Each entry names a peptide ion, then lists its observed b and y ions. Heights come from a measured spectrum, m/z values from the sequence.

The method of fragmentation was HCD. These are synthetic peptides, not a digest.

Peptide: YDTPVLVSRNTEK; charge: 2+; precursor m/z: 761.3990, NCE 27
147.1128	70	y1
276.1554	30	y2
279.0975	160	b2
377.2031	20	y3
380.1452	90	b3
473.7694	20	y8++
491.2460	10	y4
571.8300	629	y10++
576.2664	40	b5
622.3539	999	y11++
647.3471	30	y5
679.8674	60	y12++
688.3463	20	b12++
689.3505	50	b6
734.3792	210	y6
788.4189	50	b7
833.4476	170	y7
946.5316	180	y8
1031.5520	10	b9
1045.6000	50	y9
1142.6528	200	y10
1243.7004	20	y11
1246.6426	20	b11
1375.6852	60	b12

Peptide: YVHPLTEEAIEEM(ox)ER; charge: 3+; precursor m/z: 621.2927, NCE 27
175.1190	50	y1
263.1390	10	b2
304.1616	70	y2
355.1447	30	y5++
400.1979	100	b3
411.6867	140	y6++
420.7162	30	b7++
447.2053	20	y7++
451.1969	110	y3
485.2375	190	b8++
520.7560	160	b9++
577.2980	10	b10++
580.2396	420	y4
610.3348	50	b5
709.2821	999	y5
711.3824	40	b6
822.3662	310	y6
840.4250	130	b7
844.3796	10	b14++
893.4033	110	y7
969.4677	320	b8
1040.5048	649	b9
1153.5887	70	b10
1282.6313	20	b11

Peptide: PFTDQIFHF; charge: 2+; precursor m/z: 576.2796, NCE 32
166.0863	30	y1
245.1284	420	b2
303.1452	999	y2
346.1761	120	b3
450.2136	440	y3
461.2031	160	b4
493.7402	80	b8++
563.2977	140	y4
589.2617	170	b5
691.3562	130	y5
702.3457	130	b6
806.3832	220	y6
849.4141	60	b7
907.4308	849	y7
1054.4993	470	y8

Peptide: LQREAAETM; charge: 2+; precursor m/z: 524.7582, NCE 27
150.0583	380	y1
242.1499	30	b2
251.1060	549	y2
335.1876	20	b6++
380.1486	20	y3
398.2510	30	b3
399.7089	90	b7++
450.2327	150	b8++
527.2936	30	b4
598.3307	130	b5
669.3679	270	b6
798.4105	999	b7
807.3665	100	y7
899.4581	400	b8
935.4251	40	y8

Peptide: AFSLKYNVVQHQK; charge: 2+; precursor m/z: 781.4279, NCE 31
147.1128	57	y1
219.1128	400	b2
275.1714	285	y2
306.1448	742	b3
412.2303	599	y3
419.2289	86	b4
540.2889	285	y4
547.3239	57	b5
572.3171	257	y9++
628.8591	143	y10++
639.3573	371	y5
644.3458	143	b11++
672.3751	314	y11++
708.3751	228	b12++
710.3872	228	b6
738.4257	171	y6
745.9094	86	y12++
824.4301	86	b7
852.4686	457	y7
923.4985	143	b8
1015.5320	999	y8
1022.5670	114	b9
1143.6270	428	y9
1150.6255	143	b10
1256.7109	86	y10
1287.6844	114	b11
1343.7430	114	y11

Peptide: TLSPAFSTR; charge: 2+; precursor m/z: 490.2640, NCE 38
175.1190	160	y1
215.1390	450	b2
276.1666	50	y2
302.1711	60	b3
339.6821	270	y6++
363.1987	170	y3
383.1981	10	y7++
510.2671	529	y4
581.3042	679	y5
678.3569	899	y6
765.3890	999	y7
878.4730	20	y8

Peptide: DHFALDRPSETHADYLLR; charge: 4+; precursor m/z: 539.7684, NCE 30
175.1190	110	y1
253.0931	869	b2
288.2030	60	y2
400.1616	190	b3
401.2871	100	y3
428.2090	20	b7++
434.5543	10	y11+++
444.2403	130	y7++
469.5531	130	b12+++
471.1987	50	b4
486.5880	110	y12+++
493.2321	60	b13+++
494.7642	200	y8++
520.2514	20	b9++
531.5745	180	b14+++
562.6251	70	y14+++
564.3504	360	y4
584.2827	10	b5
584.7727	150	b10++
585.9289	30	b15+++
586.3041	390	y15+++
635.3269	999	y16+++
651.3279	100	y11++
679.3774	480	y5
699.3097	20	b6
750.4145	519	y6
796.8580	20	b14++
843.4339	120	y14++
878.9525	80	y15++
887.4734	20	y7

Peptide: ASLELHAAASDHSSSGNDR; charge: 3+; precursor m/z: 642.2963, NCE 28
175.1190	146	y1
272.1605	40	b3
401.2031	226	b4
430.1863	240	y8++
461.2103	40	y4
487.6997	40	y9++
514.2871	67	b5
531.2158	53	y10++
548.2423	93	y5
566.7343	80	y11++
602.2529	320	y12++
635.2744	333	y6
637.7714	653	y13++
645.8073	213	b13++
651.3461	146	b6
689.3233	27	b14++
706.3009	999	y14++
722.3064	413	y7
762.8429	453	y15++
793.4203	53	b8
818.3715	93	b17++
827.3642	320	y16++
859.3653	67	y8
864.4574	40	b9
875.8850	107	b18++
883.9062	160	y17++
974.3922	27	y9
1061.4242	40	y10
1066.5164	173	b11
1132.4614	40	y11
1203.4985	40	y12
1274.5356	40	y13

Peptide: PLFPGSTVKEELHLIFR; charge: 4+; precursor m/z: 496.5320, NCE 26
211.1441	210	b2
322.1874	10	y2
343.2108	40	y5++
358.2125	50	b3
395.5644	10	y9+++
399.7529	70	y6++
435.2714	90	y3
479.2575	120	b13+++
516.9522	30	b14+++
528.7899	50	b10++
542.6385	819	y14+++
548.3555	120	y4
591.6613	999	y15+++
592.8430	90	y9++
629.3560	70	y16+++
649.8531	10	b12++
692.9010	10	y11++
700.3665	10	b7
718.3826	10	b13++
736.4170	10	y12++
764.9277	70	y13++
799.4349	10	b8
813.4541	160	y14++

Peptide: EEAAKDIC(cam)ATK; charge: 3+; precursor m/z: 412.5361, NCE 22
147.1128	40	y1
240.1178	70	y4++
248.1605	50	y2
259.0925	30	b2
296.6598	20	y5++
319.1976	190	y3
418.2207	280	y7++
453.7393	450	y8++
479.2282	330	y4
489.2579	999	y9++
553.7792	40	y10++
592.3123	30	y5
707.3392	70	y6
835.4342	10	y7

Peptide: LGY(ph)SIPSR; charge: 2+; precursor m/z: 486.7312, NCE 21
171.1128	140	b2
175.1190	30	y1
262.1510	30	y2
359.2037	999	y3
401.6784	10	y6++
414.1425	150	b3
430.1891	280	y7++
472.2878	90	y4
501.1745	150	b4
559.3198	180	y5
614.2585	250	b5
711.3113	20	b6
802.3495	280	y6
859.3710	460	y7

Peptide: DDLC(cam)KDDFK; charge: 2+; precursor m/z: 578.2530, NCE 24
147.1128	180	y1
231.0612	70	b2
294.1812	999	y2
344.1452	60	b3
406.6840	40	y6++
409.2082	90	y3
463.2260	360	y7++
504.1759	50	b4
520.7395	250	y8++
524.2351	80	y4
632.2708	80	b5
652.3301	90	y5
747.2978	120	b6
812.3607	240	y6
862.3247	969	b7
925.4448	70	y7
1009.3931	110	b8

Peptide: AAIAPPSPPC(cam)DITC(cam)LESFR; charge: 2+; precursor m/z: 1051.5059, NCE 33
175.1190	55	y1
256.1656	209	b3
327.2027	55	b4
409.2194	44	y3
424.2554	11	b5
608.3402	22	b7
699.3130	33	y11++
747.8394	406	y12++
791.3554	33	y13++
811.3767	22	y6
839.8818	33	y14++
888.4082	999	y15++
912.4244	44	y7
1025.5084	66	y8
1140.5354	11	y9
1300.5660	22	y10
1397.6188	66	y11
1494.6715	110	y12
1581.7036	22	y13
1678.7563	44	y14
1775.8091	33	y15

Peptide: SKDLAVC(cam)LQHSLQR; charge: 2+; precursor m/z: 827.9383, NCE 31
175.1190	140	y1
216.1343	170	b2
303.1775	80	y2
331.1612	300	b3
416.2616	140	y3
444.2453	150	b4
503.2936	270	y4
515.2824	210	b5
521.2665	60	y8++
570.8008	90	y9++
606.3193	110	y10++
614.3508	210	b6
640.3525	360	y5
662.8613	260	y11++
720.3748	330	y12++
768.4111	310	y6
774.3815	60	b7
784.4223	80	y13++
881.4952	270	y7
887.4655	70	b8
1015.5241	70	b9
1041.5259	999	y8
1140.5942	689	y9
1152.5830	80	b10
1211.6313	529	y10
1239.6150	30	b11
1324.7155	150	y11
1352.6991	20	b12
1439.7423	180	y12
1480.7577	40	b13